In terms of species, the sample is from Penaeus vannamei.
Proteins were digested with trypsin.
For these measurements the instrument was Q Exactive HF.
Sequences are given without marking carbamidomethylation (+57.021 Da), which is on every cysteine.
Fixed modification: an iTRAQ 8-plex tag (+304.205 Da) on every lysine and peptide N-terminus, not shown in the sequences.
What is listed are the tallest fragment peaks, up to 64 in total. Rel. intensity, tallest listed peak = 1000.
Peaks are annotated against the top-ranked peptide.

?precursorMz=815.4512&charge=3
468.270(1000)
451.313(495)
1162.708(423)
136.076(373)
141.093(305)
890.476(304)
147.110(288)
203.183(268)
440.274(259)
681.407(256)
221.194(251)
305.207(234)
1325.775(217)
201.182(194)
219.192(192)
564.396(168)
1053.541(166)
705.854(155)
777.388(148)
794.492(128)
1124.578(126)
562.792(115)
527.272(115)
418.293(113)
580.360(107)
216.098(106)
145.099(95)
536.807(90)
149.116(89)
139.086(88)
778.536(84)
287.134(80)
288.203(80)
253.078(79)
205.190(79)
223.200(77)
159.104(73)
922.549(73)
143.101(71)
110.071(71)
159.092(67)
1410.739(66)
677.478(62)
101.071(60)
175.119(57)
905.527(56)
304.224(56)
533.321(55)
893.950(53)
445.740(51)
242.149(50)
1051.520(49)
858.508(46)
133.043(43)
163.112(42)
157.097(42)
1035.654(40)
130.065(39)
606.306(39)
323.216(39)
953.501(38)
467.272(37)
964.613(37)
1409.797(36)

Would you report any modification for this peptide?
No reportable modification.

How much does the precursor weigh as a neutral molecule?
2443.332 Da, the result of (m/z minus 1.00728) times 3.

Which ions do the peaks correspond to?
  468.270 y5++
  451.313 y1+
  136.076 Y immonium
  890.476 b5+
  1053.541 b6+
  777.388 b4+
  1124.578 b7+
  418.293 b1+
  580.360 y2+
  287.134 ASQ internal
  101.071 Q immonium
  533.321 b2+

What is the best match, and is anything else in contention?
1) IDEDLYASQAVQINEK (confidence 0.90)

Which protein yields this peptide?
SHSP domain-containing protein (C7M84_020785, A0A3R7QA51), residues 66 to 81.